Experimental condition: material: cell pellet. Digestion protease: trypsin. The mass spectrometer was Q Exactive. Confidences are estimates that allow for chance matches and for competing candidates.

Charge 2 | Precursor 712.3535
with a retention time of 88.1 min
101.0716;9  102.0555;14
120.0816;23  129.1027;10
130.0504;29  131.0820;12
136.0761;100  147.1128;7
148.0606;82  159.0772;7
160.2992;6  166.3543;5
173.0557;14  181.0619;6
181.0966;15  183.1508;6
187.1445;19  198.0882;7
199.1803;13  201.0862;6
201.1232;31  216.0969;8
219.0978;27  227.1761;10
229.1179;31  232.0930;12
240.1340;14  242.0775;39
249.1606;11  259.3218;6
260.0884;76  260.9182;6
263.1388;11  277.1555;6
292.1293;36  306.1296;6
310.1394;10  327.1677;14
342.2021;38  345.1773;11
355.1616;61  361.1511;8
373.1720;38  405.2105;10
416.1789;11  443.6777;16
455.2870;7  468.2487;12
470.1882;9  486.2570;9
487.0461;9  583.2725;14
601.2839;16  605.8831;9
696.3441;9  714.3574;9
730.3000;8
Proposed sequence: DGSIIDIIYQSAE
Reliability: almost certain
Also possible: none close
Modifications: none | Precursor error: +3.2 ppm | Intensity explained: 78% | Bonds covered: 8 of 12 | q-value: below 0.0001 | Protein match: Citrate lyase alpha chain (citF, A0AAE6IU37) | Residues: 504-516 | Neutral mass: 1422.692 Da | Order taken from the database: D1-G2, I7-Q10
Peaks accounted for: Q immonium (101.0716), E immonium (102.0555), y1-H2O (130.0504), SA-CO internal (131.0820), Y immonium (136.0761), y1 (148.0606), SA internal (159.0772), b2 (173.0557), QS-H2O internal (198.0882), II-CO internal (199.1803), y2-H2O (201.0862), SI internal (201.1232), QS internal (216.0969), y2 (219.0978), II internal (227.1761), ID internal (229.1179), a3 (232.0930), b3-H2O (242.0775), IY-CO internal (249.1606), b3 (260.0884), IY internal (277.1555), YQ internal (292.1293), y3 (306.1296), IID internal (342.2021), a4 (345.1773), b4-H2O (355.1616), b4 (373.1720), IYQ internal (405.2105), y4-H2O (416.1789), IIDI internal (455.2870), b5-H2O (468.2487), b5 (486.2570), b6-H2O (583.2725), b6 (601.2839)